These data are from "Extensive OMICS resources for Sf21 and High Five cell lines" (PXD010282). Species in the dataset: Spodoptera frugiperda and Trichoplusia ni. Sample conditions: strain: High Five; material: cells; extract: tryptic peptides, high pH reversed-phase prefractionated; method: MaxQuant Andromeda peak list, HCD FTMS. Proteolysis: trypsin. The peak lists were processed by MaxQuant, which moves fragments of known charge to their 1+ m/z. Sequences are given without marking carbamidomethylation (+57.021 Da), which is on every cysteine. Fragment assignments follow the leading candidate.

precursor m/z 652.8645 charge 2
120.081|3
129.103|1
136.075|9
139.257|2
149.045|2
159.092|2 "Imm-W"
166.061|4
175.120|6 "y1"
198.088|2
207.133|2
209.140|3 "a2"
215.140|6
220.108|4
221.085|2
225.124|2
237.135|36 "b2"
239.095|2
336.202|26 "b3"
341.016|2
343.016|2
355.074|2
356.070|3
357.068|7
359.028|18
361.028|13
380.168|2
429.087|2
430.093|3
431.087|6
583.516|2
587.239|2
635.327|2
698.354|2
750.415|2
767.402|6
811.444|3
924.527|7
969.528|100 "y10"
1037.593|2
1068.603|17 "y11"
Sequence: VHVPGWAGLGGVR - 0.90
Modifications: none | Mass error: -0.4 ppm | Intensity explained: 60% | Observed mass: 1303.714 Da